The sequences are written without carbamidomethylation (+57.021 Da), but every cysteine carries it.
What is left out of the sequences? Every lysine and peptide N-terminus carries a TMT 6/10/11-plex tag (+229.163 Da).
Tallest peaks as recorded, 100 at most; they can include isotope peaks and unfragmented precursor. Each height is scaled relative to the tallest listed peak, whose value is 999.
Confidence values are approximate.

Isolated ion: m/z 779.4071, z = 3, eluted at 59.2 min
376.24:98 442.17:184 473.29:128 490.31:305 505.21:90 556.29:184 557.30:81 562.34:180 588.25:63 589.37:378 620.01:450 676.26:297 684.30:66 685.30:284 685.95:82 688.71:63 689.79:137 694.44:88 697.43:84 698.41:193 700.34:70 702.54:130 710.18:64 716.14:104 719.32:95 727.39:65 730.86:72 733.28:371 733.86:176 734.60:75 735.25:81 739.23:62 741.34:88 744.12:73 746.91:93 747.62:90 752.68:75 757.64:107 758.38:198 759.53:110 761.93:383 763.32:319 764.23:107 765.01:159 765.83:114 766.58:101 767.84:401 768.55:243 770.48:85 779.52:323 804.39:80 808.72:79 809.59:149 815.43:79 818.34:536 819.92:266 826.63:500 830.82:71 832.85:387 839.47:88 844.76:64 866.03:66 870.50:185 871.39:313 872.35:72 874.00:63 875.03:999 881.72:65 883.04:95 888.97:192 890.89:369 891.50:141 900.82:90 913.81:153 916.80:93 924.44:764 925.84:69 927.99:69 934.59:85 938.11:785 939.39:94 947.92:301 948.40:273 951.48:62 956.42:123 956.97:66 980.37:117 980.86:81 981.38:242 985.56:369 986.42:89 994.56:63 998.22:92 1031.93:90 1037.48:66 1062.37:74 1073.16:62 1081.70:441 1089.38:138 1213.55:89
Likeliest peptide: HLFAPEQADLNWENPAVR 99%
Modifications: only the fixed ones
Theoretical neutral mass: 2335.1912 Da
Precursor mass error: +3.5 ppm
Matched intensity: 33%
Bond coverage: 11 of 17
Source protein: Trehalose-6-phosphate hydrolase (treC, P28904)
Organism: Escherichia coli
Measured neutral mass: 2335.199 Da
Specificity: one end was not made by the enzyme
Peak labels: 442.17 (y4), 556.29 (y5), 685.30 (y6), 871.39 (y7), 1213.55 (y10), 819.92 (y14^2+), 698.41 (b4), 924.44 (b6), 562.34 (b8^2+), 620.01 (b9^2+), 676.26 (b10^2+), 733.28 (b11^2+), 826.63 (b12^2+), 890.89 (b13^2+), 947.92 (b14^2+), 1031.93 (b16^2+), 1081.70 (b17^2+), 985.56 (y8 or y17^2+), 557.30 (y5 iso1), 872.35 (y7 iso1)

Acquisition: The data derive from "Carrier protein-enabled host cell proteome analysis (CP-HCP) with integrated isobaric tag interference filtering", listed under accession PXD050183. Species sampled: Escherichia coli. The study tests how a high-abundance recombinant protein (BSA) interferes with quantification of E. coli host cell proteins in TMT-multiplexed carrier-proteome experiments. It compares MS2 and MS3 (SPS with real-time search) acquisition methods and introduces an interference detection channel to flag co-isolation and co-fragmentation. Experimental condition: strain: DH5-alpha; material: cell lysate digest; medium: LB broth. The digestion used trypsin. These are CID spectra acquired on Orbitrap Fusion. Fragments were measured at unit resolution, so match them within 0.5 m/z.